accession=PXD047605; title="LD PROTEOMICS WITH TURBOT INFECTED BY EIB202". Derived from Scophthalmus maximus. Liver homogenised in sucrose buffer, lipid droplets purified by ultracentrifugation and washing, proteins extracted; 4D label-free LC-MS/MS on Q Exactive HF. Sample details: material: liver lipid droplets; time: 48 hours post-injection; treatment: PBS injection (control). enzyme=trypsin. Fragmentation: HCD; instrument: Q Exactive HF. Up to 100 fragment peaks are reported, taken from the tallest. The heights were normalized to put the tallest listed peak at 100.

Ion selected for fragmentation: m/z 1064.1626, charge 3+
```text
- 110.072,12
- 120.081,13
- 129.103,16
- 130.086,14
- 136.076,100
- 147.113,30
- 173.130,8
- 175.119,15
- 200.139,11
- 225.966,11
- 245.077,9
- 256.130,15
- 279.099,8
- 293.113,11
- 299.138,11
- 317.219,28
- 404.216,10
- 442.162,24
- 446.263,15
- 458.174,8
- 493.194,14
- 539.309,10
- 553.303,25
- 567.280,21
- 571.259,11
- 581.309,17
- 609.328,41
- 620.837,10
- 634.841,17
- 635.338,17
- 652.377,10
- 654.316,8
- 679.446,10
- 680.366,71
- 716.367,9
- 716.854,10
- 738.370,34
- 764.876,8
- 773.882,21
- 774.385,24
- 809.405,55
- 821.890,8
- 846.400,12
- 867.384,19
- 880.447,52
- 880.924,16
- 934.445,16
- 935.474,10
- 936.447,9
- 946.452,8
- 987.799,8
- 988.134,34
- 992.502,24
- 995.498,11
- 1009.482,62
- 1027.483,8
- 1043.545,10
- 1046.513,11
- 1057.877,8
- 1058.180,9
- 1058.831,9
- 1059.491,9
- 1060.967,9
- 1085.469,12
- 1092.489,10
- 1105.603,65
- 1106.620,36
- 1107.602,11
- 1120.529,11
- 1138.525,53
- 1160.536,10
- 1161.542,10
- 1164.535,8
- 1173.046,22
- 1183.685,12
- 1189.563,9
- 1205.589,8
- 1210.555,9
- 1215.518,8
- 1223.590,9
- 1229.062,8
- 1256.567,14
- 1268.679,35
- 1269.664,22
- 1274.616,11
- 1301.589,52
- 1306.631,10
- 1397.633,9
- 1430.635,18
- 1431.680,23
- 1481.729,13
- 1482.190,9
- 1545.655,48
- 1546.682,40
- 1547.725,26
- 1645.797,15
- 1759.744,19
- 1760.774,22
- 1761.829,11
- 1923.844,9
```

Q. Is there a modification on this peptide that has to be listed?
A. No, none to report.

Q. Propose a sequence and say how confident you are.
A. SSVLGHVPGTGLYYDVDEYEEAAEYEGIK
How sure: 0.99

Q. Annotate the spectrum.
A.
immonium Y: 136.076
b(7): 680.366
b(12): 1105.603
y(9): 1009.482
y(7): 809.405
y(10): 1138.525
y(8): 880.447
y(11): 1301.589
y(13): 1545.655
y(5): 609.328
b(13): 1268.679
y(6): 738.370
y(1): 147.113
y(3): 317.219
b(12)^2+: 553.303
b(11): 992.502
YYD internal: 442.162
b(15)^2+ iso1: 774.385
b(15)^2+: 773.882
y(15): 1759.744
y(12): 1430.635
b(13)^2+ iso1: 635.338
b(13)^2+: 634.841
b(6): 581.309
b(17)^2+: 880.924
y(1)-H2O: 129.103
y(4): 446.263
b(16): 1645.797
b(3)-H2O: 256.130
YDVD internal: 493.194
y(1)-NH3: 130.086
immonium H: 110.072
y(10)-H2O: 1120.529
EY internal: 293.113
a(7): 652.377
b(18)-H2O^2+: 936.447
DE internal: 245.077
b(14)^2+: 716.367
parent-H2O^3+: 1058.180
YD internal: 279.099
b(15)-H2O^2+: 764.876

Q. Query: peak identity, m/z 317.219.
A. That's y(3) at m/z 317.219, in other words the last 3 residues (GIK), charge 1+.

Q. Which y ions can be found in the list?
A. y1, y3, y4, y5, y6, y7, y8, y9, y10, y11, y12, y13 and y15.

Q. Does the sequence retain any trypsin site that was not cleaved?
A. Zero.

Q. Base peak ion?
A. Ion: immonium Y. m/z: 136.076. Corresponds to the immonium ion of tyrosine.